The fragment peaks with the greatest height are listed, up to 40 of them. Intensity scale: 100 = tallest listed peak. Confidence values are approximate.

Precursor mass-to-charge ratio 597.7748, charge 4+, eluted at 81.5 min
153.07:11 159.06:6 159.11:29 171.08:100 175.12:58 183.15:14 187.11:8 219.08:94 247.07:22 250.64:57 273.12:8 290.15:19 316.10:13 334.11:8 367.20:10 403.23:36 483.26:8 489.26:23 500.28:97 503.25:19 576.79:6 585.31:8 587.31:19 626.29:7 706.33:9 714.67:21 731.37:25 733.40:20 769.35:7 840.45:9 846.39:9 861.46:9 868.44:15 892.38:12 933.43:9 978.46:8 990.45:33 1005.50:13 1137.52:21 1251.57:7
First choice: DMSVQNRPWHFGSDGSSPIDR (99%)
Mods: none; Molecular formula: C101H150N32O34S; Theoretical neutral mass: 2387.0713 Da; Bond coverage: 13 of 20; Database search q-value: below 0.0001; Protein: Lipoprotein, putative (SPO0076, Q5LWN5); Neutral mass: 2387.070 Da; Stretches of unproven order: D1-M2, Q5-H10, G15-S16
What each peak is: 500.28 y4; 219.08 a2; 175.12 y1; 250.64 y4^2+; 403.23 y3; 990.45 y10; 159.11 internal-SV-CO; 731.37 y7; 247.07 b2; 1137.52 y11; 714.67 y19^3+; 290.15 y2; 587.31 y5; 316.10 b3-H2O; 892.38 b16-H2O^2+; 933.43 y9; 846.39 y8; 483.26 y4-NH3; 273.12 y2-NH3; 334.11 b3; 978.46 y17^2+; 187.11 internal-SV; 1251.57 b10; 626.29 b10^2+

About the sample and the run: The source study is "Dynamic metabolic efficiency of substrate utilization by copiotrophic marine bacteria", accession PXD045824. Organisms in this study: Alteromonas macleodii and Ruegeria pomeroyi DSS-3. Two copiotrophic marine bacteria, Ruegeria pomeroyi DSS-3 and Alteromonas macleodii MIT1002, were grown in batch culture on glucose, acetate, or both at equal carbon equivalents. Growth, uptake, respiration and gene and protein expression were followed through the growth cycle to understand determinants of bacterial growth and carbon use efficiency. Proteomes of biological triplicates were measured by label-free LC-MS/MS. Recorded for this sample: strain: DSS-3; material: cells; medium: glucose + acetate. The proteins underwent trypsin digestion. The instrument was Orbitrap Fusion.